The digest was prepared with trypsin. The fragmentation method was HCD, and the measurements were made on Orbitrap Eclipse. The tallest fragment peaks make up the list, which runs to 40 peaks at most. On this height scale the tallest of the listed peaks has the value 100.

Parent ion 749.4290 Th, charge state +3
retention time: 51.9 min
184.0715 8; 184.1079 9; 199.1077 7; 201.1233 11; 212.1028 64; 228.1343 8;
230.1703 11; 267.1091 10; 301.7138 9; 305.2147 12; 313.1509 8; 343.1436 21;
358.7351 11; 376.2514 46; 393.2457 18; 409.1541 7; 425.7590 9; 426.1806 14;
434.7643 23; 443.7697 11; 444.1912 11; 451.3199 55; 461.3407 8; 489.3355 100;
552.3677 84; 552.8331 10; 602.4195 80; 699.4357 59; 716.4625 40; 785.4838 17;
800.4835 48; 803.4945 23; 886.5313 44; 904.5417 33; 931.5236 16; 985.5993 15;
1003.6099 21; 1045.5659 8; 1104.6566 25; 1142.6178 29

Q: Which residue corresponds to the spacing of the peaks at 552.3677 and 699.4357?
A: A gap of 147.0680 fits phenylalanine (F), residue mass 147.0684.

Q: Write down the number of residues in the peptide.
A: Residues: 15.

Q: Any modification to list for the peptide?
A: Yes. Modification(s): a TMTpro tag on the N-terminus and a TMTpro tag on K15.

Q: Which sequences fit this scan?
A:
- (tmtpro)-AIINSTVTPNMTFTK(tmtpro) | 0.99

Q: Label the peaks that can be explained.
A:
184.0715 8 unassigned; 184.1079 9 int. PN-CO; 199.1077 7 int. TP; 201.1233 11 int. TV; 212.1028 64 int. PN; 228.1343 8 int. IN;
230.1703 11 unassigned; 267.1091 10 unassigned; 301.7138 9 unassigned; 305.2147 12 cleaved tag; 313.1509 8 int. TPN; 343.1436 21 int. PNM;
358.7351 11 unassigned; 376.2514 46 b1+; 393.2457 18 unassigned; 409.1541 7 unassigned; 425.7590 9 unassigned; 426.1806 14 unassigned;
434.7643 23 unassigned; 443.7697 11 unassigned; 444.1912 11 int. TPNM; 451.3199 55 y1+; 461.3407 8 a2+; 489.3355 100 b2+;
552.3677 84 y2+; 552.8331 10 unassigned; 602.4195 80 b3+; 699.4357 59 y3+; 716.4625 40 b4+; 785.4838 17 b5-H2O+;
800.4835 48 y4+; 803.4945 23 b5+; 886.5313 44 b6-H2O+; 904.5417 33 b6+; 931.5236 16 y5+; 985.5993 15 b7-H2O+;
1003.6099 21 b7+; 1045.5659 8 y6+; 1104.6566 25 b8+; 1142.6178 29 y7+

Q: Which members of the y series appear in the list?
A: y1, y2, y3, y4, y5, y6 and y7.

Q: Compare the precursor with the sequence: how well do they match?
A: Using the theoretical m/z of 749.4285, one obtains an error of +0.6 ppm.

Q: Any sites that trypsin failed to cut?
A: No missed cleavages.